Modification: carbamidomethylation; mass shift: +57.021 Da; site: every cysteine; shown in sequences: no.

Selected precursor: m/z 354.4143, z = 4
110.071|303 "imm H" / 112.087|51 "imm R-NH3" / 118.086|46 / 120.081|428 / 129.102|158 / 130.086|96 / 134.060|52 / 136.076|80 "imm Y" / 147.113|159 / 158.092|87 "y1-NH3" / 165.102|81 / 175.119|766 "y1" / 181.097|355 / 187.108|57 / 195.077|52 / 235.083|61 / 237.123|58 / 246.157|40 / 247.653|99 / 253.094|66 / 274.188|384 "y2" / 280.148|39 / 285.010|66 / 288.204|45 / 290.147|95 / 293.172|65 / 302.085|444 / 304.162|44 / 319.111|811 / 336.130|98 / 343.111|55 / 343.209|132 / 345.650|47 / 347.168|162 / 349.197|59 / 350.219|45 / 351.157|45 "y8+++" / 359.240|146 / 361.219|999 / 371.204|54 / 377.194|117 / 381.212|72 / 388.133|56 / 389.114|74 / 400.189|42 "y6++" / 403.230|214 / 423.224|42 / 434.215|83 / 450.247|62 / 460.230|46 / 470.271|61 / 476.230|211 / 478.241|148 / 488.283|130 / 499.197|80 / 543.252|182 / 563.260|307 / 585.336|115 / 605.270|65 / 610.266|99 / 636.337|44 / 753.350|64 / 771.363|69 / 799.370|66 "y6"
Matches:
  VTYHDPCHMVR [0.90]
Elemental formula: C60H91N19O17S2; Theoretical neutral mass: 1413.6282 Da; Error: -0.1 ppm; Intensity explained: 19%; Bond coverage: 4 of 10; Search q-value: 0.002; Residues whose order the peaks leave open: V1-Y3, H4-D5, P6-M9
Likely interfering peptide: RGYTPEAIR/3 at m/z 354.86, with 288.204 -> y2 | 359.240 -> y3 | 377.194 -> b3 | 478.241 -> b4 | 488.283 -> y4 | 585.336 -> y5

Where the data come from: The enzyme used for digestion was trypsin. Mass spectrometer: Orbitrap Exploris 480. Fragmentation method: HCD.